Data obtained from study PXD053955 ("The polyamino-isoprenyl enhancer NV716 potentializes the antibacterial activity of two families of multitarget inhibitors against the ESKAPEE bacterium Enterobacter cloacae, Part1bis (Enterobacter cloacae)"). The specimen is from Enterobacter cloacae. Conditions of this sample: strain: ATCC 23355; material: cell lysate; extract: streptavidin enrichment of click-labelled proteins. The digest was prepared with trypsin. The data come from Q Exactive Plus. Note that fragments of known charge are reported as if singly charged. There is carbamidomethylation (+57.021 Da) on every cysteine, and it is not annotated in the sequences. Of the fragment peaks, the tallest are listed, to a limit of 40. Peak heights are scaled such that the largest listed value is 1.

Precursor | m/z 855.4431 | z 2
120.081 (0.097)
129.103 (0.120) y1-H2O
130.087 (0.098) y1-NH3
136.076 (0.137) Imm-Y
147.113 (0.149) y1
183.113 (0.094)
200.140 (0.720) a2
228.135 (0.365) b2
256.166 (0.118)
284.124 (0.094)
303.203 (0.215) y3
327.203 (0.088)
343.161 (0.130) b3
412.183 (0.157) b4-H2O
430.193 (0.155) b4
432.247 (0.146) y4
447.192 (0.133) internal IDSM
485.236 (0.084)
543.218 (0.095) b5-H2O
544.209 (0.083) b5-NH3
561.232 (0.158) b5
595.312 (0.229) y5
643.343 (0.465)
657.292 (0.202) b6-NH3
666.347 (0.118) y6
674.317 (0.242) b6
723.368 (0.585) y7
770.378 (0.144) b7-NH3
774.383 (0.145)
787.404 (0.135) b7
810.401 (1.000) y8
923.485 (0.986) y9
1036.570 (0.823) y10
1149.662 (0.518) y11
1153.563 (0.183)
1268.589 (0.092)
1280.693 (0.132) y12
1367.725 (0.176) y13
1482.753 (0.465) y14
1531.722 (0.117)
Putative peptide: NIDSMLLLSGAYEGVK [confident]
Modified residues: none
Chemical formula: C75H124N18O25S
Mass error: +0.6 ppm
Intensity explained: 85%
Bonds covered: 13 of 15
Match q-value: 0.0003